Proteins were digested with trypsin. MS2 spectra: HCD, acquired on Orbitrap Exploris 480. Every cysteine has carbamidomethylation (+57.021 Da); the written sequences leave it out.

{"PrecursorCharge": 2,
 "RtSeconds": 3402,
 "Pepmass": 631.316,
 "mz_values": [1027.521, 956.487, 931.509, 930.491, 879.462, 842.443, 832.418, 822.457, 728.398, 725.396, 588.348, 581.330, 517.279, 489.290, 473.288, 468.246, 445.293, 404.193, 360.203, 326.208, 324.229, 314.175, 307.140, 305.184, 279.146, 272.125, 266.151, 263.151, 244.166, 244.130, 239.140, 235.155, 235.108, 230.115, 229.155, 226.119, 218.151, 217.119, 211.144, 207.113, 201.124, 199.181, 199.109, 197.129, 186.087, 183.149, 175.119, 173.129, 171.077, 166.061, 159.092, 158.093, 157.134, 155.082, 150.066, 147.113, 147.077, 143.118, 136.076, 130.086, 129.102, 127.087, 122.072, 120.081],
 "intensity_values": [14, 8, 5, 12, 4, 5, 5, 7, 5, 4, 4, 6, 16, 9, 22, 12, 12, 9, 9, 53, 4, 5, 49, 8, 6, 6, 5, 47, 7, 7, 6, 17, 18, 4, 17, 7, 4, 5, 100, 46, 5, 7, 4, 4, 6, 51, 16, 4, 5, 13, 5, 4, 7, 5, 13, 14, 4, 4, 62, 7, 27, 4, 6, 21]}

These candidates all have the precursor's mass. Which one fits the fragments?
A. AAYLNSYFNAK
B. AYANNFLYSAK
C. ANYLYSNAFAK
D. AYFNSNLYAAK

It's B: AYANNFLYSAK. In terms of matched b and y ions, the counts are 3 for A, 10 for B, 3 for C and 4 for D.

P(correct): 0.99
Fragment assignments:
136.076,immonium Y
207.113,a2
129.102,y1-H2O
120.081,immonium F
235.108,b2
147.113,y1
1027.521,y9
468.246,y4
305.184,y3
956.487,y8
130.086,y1-NH3
581.330,y5
728.398,y6
201.124,y2-NH3
842.443,y7
218.151,y2